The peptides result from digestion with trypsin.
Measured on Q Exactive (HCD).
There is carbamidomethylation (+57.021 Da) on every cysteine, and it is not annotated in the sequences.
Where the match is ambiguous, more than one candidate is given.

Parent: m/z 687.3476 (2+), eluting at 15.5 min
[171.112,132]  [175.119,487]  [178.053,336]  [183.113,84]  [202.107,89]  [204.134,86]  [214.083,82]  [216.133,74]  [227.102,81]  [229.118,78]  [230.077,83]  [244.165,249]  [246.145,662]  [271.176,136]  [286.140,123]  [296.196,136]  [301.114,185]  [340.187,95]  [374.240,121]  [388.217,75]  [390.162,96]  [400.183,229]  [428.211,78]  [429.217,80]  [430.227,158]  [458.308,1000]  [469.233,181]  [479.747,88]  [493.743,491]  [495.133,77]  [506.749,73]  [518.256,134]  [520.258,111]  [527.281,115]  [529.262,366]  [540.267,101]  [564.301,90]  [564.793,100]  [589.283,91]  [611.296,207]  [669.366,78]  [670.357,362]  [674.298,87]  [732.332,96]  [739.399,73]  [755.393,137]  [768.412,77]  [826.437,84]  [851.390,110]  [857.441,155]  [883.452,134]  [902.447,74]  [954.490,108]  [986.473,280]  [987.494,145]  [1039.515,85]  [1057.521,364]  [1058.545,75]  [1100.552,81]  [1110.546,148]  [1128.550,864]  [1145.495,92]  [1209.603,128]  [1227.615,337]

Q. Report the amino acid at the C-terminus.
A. Q = glutamine.

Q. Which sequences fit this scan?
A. SSGASKPEIEAAVQ
Assignment confidence: high, 98%

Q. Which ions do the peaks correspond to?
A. y2 = 246.145; y4 = 388.217; b5 = 390.162; b6 = 518.256; b9 = 857.441; b9 2+ = 429.217; b10 = 986.473; b10 2+ = 493.743; b11 = 1057.521; b11 2+ = 529.262; b12 = 1128.550; b13 = 1227.615; y2-NH3 = 229.118; y10-H2O 2+ = 527.281; b3-H2O = 214.083; b11-H2O = 1039.515; b11-H2O 2+ = 520.258; b12-H2O = 1110.546; b13-H2O = 1209.603; a12 = 1100.552; int AV = 171.112; int SK = 216.133; int PE = 227.102; int PEI = 340.187; int PEIEA = 540.267

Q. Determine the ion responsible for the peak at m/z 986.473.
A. The peak at m/z 986.473 comes from b10, that is, the first 10 residues (SSGASKPEIE), charge 1+.